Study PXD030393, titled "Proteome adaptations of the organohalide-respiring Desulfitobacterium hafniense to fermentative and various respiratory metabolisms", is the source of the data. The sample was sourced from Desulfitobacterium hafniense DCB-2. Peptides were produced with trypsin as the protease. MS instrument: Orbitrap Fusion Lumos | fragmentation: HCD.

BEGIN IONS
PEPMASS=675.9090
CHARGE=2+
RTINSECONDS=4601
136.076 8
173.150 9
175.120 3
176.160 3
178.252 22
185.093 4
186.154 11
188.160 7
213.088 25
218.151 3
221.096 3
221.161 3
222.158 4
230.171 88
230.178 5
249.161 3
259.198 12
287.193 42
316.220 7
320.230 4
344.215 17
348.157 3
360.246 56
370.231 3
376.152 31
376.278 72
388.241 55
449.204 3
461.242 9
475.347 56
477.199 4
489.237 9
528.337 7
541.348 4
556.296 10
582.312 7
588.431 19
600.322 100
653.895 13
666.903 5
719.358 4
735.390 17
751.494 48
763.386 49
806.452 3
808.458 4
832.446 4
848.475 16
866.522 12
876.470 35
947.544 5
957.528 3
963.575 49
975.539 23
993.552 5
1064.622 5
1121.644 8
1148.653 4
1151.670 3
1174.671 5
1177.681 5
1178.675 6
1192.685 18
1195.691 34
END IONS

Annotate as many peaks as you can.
[(376.28, "y1"), (475.35, "y2"), (588.43, "y3"), (751.49, "y4"), (866.52, "y5"), (963.58, "y6"), (1064.62, "y7"), (287.19, "b1"), (388.24, "b2"), (600.32, "b4"), (763.39, "b5"), (876.47, "b6"), (975.54, "b7"), (370.23, "b2-18"), (582.31, "b4-18"), (957.53, "b7-18"), (259.20, "a1"), (360.25, "a2"), (735.39, "a5"), (848.48, "a6"), (947.54, "a7"), (666.90, "precursor-18(2+)"), (185.09, "internal PD-28"), (213.09, "internal PD"), (376.15, "internal PDY"), (477.20, "internal TPDY"), (489.24, "internal PDYI"), (136.08, "immonium Y"), (230.17, "intact tag")]

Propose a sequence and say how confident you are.
[TMT6plex]-GTPDYIVK[TMT6plex] (99%)

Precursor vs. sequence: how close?
Theory gives m/z 675.9053; the error is then +5.5 ppm.

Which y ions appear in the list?
y1, y2, y3, y4, y5, y6 and y7.

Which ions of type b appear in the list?
b1, b2, b4, b5, b6 and b7.

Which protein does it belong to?
Uncharacterized protein (Dhaf_0623, B8FV43), residues 276 to 283.